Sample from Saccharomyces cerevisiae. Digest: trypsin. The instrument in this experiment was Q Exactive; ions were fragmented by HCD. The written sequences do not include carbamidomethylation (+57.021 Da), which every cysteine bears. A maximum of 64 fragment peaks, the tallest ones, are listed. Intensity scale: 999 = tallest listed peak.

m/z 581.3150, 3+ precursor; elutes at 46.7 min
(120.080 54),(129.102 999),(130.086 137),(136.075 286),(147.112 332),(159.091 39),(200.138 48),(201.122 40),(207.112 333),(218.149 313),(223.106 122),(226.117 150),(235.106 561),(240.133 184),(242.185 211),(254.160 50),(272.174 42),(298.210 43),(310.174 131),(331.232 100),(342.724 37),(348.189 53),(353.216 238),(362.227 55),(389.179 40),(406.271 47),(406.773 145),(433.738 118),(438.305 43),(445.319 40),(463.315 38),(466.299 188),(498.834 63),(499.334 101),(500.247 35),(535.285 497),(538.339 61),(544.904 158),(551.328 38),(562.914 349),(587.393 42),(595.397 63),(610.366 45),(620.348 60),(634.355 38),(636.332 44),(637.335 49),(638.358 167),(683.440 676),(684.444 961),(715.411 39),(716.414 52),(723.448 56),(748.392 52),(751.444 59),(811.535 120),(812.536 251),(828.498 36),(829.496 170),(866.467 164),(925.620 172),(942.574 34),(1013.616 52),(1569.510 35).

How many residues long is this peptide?
A total of 15 residues.

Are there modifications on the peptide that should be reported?
No, there is none to report.

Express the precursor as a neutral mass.
The calculation (m/z − 1.00728) × 3 returns 1740.923 Da.

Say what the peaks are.
129.102	y1-H2O+
535.285	y4+
147.112	y1+
136.075	Imm-Y
638.358	b6+
866.467	b8+
130.086	y1-NH3+
310.174	y2+
433.738	b8++
620.348	b6-H2O+
751.444	b7+
723.448	a7+
748.392	y6+
254.160	b2+
610.366	a6+
389.179	PQY internal
634.355	y5+
551.328	b5+

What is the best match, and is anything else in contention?
* PRLPSSLDQNVPQYK - 99%

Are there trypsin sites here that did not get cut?
Cleavage was missed after R2, for a total of 1.

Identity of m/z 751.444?
The ion b7+ gives the peak at m/z 751.444; it corresponds to the first 7 residues (PRLPSSL), charge 1+.